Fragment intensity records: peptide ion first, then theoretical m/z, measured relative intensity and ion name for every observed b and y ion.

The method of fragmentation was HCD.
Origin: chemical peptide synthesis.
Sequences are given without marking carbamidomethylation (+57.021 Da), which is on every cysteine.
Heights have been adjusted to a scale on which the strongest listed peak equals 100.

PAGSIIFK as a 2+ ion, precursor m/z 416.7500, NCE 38
Ion at 294.181, int. 100 y2
Ion at 147.113, int. 69 y1
Ion at 313.151, int. 59 b4
Ion at 169.097, int. 32 b2
Ion at 407.265, int. 32 y3
Ion at 226.119, int. 31 b3
Ion at 426.235, int. 30 b5
Ion at 735.440, int. 24 y7
Ion at 664.403, int. 13 y6
Ion at 520.349, int. 4 y4
Ion at 539.319, int. 3 b6
Ion at 607.381, int. 2 y5

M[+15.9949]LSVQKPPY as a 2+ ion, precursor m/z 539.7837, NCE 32
Ion at 376.187, int. 100 y3
Ion at 261.127, int. 28 b2
Ion at 279.134, int. 18 y2
Ion at 504.282, int. 14 y4
Ion at 818.441, int. 14 y7
Ion at 348.159, int. 8 b3
Ion at 632.340, int. 6 y5
Ion at 731.409, int. 5 y6
Ion at 800.433, int. 2 b7
Ion at 575.286, int. 2 b5
Ion at 400.720, int. 1 b7++
Ion at 931.525, int. 1 y8
Ion at 447.227, int. 1 b4
Ion at 449.247, int. 1 b8++
Ion at 366.208, int. 1 y6++
Ion at 703.381, int. 1 b6
Ion at 182.081, int. 1 y1
Ion at 316.674, int. 1 y5++
Ion at 409.724, int. 1 y7++

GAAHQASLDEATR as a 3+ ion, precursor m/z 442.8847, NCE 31
Ion at 591.273, int. 100 y5
Ion at 476.246, int. 59 y4
Ion at 347.204, int. 50 y3
Ion at 623.290, int. 39 b7
Ion at 175.119, int. 23 y1
Ion at 536.258, int. 22 b6
Ion at 704.357, int. 20 y6
Ion at 276.167, int. 19 y2
Ion at 337.162, int. 13 b4
Ion at 465.220, int. 13 b5
Ion at 129.066, int. 12 b2
Ion at 736.374, int. 9 b8
Ion at 851.401, int. 8 b9
Ion at 312.148, int. 6 b7++
Ion at 599.794, int. 5 y11++
Ion at 564.276, int. 4 y10++
Ion at 368.690, int. 4 b8++
Ion at 791.389, int. 4 y7
Ion at 268.632, int. 3 b6++

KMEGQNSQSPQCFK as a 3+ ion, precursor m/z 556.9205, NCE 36
Ion at 679.323, int. 100 y5
Ion at 766.355, int. 59 y6
Ion at 454.212, int. 51 y3
Ion at 340.165, int. 42 y5++
Ion at 147.113, int. 37 y1
Ion at 574.265, int. 26 b5
Ion at 688.308, int. 25 b6
Ion at 389.185, int. 19 b3
Ion at 582.270, int. 15 y4
Ion at 388.174, int. 14 b7++
Ion at 775.340, int. 13 b7
Ion at 294.181, int. 12 y2
Ion at 260.143, int. 10 b2

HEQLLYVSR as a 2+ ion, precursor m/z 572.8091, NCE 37
Ion at 878.509, int. 100 y7
Ion at 1007.552, int. 96 y8
Ion at 267.109, int. 84 b2
Ion at 175.119, int. 52 y1
Ion at 750.451, int. 41 y6
Ion at 637.367, int. 34 y5
Ion at 524.283, int. 27 y4
Ion at 395.167, int. 13 b3
Ion at 508.251, int. 11 b4
Ion at 621.336, int. 9 b5
Ion at 361.219, int. 9 y3
Ion at 262.151, int. 8 y2
Ion at 784.399, int. 6 b6
Ion at 504.280, int. 1 y8++
Ion at 883.467, int. 1 b7

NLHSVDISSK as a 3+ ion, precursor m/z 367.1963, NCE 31
Ion at 321.177, int. 100 y3
Ion at 147.113, int. 38 y1
Ion at 234.145, int. 37 y2
Ion at 434.261, int. 22 y4
Ion at 549.288, int. 14 y5
Ion at 666.321, int. 10 b6
Ion at 735.388, int. 9 y7
Ion at 365.193, int. 8 b3
Ion at 452.225, int. 5 b4
Ion at 436.727, int. 5 y8++
Ion at 217.634, int. 5 y4++
Ion at 648.356, int. 2 y6
Ion at 161.092, int. 1 y3++

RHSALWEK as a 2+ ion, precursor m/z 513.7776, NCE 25
Ion at 147.113, int. 100 y1
Ion at 880.442, int. 79 b7
Ion at 751.400, int. 77 b6
Ion at 565.320, int. 56 b5
Ion at 440.725, int. 34 b7++
Ion at 276.155, int. 33 y2
Ion at 462.235, int. 22 y3
Ion at 376.204, int. 20 b6++
Ion at 870.447, int. 15 y7